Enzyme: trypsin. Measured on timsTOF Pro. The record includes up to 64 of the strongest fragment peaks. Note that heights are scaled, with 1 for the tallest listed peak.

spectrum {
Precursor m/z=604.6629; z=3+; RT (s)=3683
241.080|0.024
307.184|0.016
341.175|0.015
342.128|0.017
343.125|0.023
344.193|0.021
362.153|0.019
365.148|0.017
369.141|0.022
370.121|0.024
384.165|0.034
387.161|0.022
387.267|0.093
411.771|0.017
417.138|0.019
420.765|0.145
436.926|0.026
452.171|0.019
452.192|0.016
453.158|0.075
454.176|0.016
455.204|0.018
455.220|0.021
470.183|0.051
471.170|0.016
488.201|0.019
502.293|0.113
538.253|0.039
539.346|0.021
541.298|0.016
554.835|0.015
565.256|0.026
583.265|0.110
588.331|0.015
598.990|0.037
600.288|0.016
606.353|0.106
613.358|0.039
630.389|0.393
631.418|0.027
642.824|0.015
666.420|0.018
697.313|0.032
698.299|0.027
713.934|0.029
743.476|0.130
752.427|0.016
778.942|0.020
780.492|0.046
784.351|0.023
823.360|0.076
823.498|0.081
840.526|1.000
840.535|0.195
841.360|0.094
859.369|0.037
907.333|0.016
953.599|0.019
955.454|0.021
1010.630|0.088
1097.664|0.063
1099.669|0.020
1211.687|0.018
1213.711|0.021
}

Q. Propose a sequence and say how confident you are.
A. QEETLNSGIPIKDLVR (0.99)

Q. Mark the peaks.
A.
b2-NH3	241.080
y5-NH3^2	307.184
b3-H2O	369.141
b3-NH3	370.121
y3	387.267
y7^2	420.765
b4-H2O	470.183
b4-NH3	471.170
b4	488.201
y4	502.293
b5-H2O	583.265
prec-NH3^3	598.990
y11^2	606.353
y5-NH3	613.358
y5	630.389
b6-H2O	697.313
b6-NH3	698.299
y6	743.476
b7-H2O	784.351
y7-NH3	823.498
y7	840.526
b8-H2O	841.360
b8	859.369
y8	953.599
y9	1010.630
y10	1097.664
y11	1211.687

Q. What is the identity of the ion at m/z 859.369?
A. Assignment for m/z 859.369: b8, i.e. the first 8 residues (QEETLNSG), charge 1+.